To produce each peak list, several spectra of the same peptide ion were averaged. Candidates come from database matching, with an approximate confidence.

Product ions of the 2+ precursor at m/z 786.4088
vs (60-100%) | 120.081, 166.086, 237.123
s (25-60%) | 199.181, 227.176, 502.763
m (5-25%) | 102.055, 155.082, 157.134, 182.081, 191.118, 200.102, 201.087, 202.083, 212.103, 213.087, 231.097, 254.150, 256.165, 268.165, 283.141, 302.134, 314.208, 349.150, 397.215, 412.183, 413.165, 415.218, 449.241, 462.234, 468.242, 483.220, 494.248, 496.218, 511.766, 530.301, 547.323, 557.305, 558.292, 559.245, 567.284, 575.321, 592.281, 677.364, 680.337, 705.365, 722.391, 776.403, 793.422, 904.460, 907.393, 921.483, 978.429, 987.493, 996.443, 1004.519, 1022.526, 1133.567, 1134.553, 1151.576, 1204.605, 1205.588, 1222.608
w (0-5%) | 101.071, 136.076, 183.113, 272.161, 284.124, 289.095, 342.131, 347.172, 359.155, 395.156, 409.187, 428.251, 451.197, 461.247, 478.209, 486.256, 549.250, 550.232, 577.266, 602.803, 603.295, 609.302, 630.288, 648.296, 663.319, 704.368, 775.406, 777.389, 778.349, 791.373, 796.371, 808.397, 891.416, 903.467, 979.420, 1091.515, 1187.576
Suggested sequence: LLSNFFAQTEALAF (confidence 0.99)
Mods: none
Elemental formula: C75H110N16O21
Theoretical neutral mass: 1570.8031 Da
Intensity explained: 65%
Bond coverage: 12 of 13
From protein: Glucose-6-phosphate isomerase (pgi, P0A6T1)
Position in protein: 420-433
Taxon: Escherichia coli
Order not shown by the fragments: none
Marked peaks:
y1+	166.09
imm. F	120.08
y2+	237.12
a2+	199.18
b2+	227.18
TEA internal	302.13
imm. E	102.06
b5+	575.32
TE internal	231.10
b8+	921.48
b11+	1222.61
b9-H2O+	1004.52
SNF internal	349.15
b6+	722.39
TE-H2O internal	213.09
b7+	793.42
b9+	1022.53
b10+	1151.58
b5-NH3+	558.29
b11-H2O+	1204.61
b6-NH3+	705.37
b11-NH3+	1205.59
b7-NH3+	776.40
b8-NH3+	904.46
LSNF internal	462.23
b10-H2O+	1133.57
EA internal	201.09
SN internal	202.08
b3+	314.21
ALA internal	256.17
AQ internal	200.10
TEAL internal	415.22
a5+	547.32
SNFF internal	496.22
b10-NH3+	1134.55
b5-H2O+	557.31
b4+	428.25
imm. Q	101.07
TEA-H2O internal	284.12
FAQ internal	347.17
NFF internal	409.19
QTE internal	359.16
b8-H2O+	903.47
b7-H2O+	775.41

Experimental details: The biological source of the sample is Escherichia coli. Peptide fragmentation: HCD.